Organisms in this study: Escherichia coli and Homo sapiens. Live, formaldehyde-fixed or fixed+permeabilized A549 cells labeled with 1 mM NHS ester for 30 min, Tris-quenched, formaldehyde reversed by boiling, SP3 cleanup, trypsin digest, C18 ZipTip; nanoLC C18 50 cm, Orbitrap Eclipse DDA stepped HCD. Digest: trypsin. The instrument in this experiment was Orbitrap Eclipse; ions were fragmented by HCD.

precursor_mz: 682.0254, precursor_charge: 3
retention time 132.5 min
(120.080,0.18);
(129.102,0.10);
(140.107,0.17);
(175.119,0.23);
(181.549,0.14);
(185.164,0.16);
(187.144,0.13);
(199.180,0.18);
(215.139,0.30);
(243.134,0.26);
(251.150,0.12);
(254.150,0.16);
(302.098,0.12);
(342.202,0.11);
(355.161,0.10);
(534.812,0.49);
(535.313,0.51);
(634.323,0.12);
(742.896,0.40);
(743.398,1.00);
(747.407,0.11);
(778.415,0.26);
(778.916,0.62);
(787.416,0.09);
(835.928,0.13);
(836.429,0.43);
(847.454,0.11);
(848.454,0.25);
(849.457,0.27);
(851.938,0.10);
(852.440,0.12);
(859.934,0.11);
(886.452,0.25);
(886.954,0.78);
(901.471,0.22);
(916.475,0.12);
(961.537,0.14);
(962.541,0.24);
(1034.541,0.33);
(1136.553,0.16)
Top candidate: LEVEK(+56.03)AFHPFIAGPYNR 35%
Measured neutral mass: 2043.054 Da
Fragment ions:
(120.080,0.18) "immonium F";
(129.102,0.10) "?";
(140.107,0.17) "?";
(175.119,0.23) "y1+";
(181.549,0.14) "?";
(185.164,0.16) "?";
(187.144,0.13) "?";
(199.180,0.18) "?";
(215.139,0.30) "a2+";
(243.134,0.26) "b2+";
(251.150,0.12) "?";
(254.150,0.16) "?";
(302.098,0.12) "?";
(342.202,0.11) "b3+";
(355.161,0.10) "?";
(534.812,0.49) "?";
(535.313,0.51) "?";
(634.323,0.12) "?";
(742.896,0.40) "?";
(743.398,1.00) "?";
(747.407,0.11) "?";
(778.415,0.26) "?";
(778.916,0.62) "?";
(787.416,0.09) "y13++";
(835.928,0.13) "?";
(836.429,0.43) "?";
(847.454,0.11) "?";
(848.454,0.25) "?";
(849.457,0.27) "?";
(851.938,0.10) "y14++";
(852.440,0.12) "y14++ isotope";
(859.934,0.11) "?";
(886.452,0.25) "?";
(886.954,0.78) "?";
(901.471,0.22) "y15++";
(916.475,0.12) "?";
(961.537,0.14) "?";
(962.541,0.24) "?";
(1034.541,0.33) "y9+";
(1136.553,0.16) "?"